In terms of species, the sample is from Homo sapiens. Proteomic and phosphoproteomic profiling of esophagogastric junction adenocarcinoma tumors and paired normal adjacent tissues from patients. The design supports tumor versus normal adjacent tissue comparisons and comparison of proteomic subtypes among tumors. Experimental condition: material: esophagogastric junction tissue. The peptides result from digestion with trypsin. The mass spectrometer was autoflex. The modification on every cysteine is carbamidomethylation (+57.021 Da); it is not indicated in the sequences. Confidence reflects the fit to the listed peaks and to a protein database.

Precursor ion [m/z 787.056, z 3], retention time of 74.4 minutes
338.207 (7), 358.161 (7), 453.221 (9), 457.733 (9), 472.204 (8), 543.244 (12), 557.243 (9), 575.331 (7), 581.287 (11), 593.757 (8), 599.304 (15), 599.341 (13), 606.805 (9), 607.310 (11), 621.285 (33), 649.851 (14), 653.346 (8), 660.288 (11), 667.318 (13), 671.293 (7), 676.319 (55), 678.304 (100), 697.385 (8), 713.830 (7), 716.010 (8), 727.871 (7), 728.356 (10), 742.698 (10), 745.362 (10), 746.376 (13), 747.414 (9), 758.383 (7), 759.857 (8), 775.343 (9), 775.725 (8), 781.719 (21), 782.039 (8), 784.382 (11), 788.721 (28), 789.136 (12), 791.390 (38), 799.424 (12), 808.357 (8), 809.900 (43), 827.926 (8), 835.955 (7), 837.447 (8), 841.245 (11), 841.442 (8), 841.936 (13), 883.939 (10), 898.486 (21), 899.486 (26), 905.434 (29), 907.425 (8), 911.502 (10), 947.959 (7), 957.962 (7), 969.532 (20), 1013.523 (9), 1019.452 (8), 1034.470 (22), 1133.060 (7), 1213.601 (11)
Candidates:
1. LKDEIAEVANEIENLGSTEER (0.99)
Chemical formula: C98H163N27O40; Intensity explained: 40%; Backbone bonds with an ion: 10 of 20; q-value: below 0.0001; Protein: Cytohesin-1 (CYTH1, Q15438); Organism: Homo sapiens; Residues the ladder does not order: L1-I5, A6-E7, N10-E11, S17-R21
Ions assigned:
  678.304 y6
  791.390 y7
  621.285 y5
  905.434 y8
  1034.470 y9
  898.486 b8
  969.532 b9
  841.936 b15²⁺ 13C
  599.341 b5
  799.424 b7
  660.288 y6-H2O
  607.310 b11²⁺ 13C
  453.221 y8²⁺
  606.805 b11²⁺
  841.442 b15²⁺
  653.346 b6-NH3
  358.161 int. DEI
  727.871 b13²⁺